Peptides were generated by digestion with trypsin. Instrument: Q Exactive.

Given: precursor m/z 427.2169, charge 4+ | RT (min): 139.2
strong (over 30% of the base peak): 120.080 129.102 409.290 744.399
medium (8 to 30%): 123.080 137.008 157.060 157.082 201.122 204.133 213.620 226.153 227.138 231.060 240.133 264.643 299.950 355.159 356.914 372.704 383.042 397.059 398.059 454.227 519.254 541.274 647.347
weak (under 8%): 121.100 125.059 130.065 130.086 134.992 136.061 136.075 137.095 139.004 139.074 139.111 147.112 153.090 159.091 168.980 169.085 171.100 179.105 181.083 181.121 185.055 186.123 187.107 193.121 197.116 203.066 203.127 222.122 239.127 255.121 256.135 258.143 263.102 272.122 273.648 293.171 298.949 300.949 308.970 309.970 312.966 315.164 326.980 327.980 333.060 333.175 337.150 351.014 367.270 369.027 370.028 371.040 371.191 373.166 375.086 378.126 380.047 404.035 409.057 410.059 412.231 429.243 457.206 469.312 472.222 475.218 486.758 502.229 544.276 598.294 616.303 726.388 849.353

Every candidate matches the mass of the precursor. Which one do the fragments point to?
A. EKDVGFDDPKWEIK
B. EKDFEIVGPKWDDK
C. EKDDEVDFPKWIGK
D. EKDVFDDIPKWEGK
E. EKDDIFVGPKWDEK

D, i.e. EKDVFDDIPKWEGK. Matched b and y fragment ions: 4 for A, 3 for B, 4 for C, 13 for D and 3 for E.

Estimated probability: 99%
Ion assignments: y1 (147.11); y2 (204.13); y3 (333.18); y4 (519.25); y5 (647.35); y6 (744.40); y6++ (372.70); y7++ (429.24); y8++ (486.76); y9++ (544.28); b2 (258.14); b3 (373.17); b7 (849.35); y1-H2O (129.10); y1-NH3 (130.09); y2-H2O (186.12); y2-NH3 (187.11); y3-H2O (315.16); y4-NH3 (502.23); y6-H2O (726.39); b2-H2O (240.13); b3-H2O (355.16); b4-H2O (454.23); internal FDD (378.13); internal PKW (412.23); internal PKWE (541.27); internal PKWEG (598.29); imm F (120.08); imm W (159.09)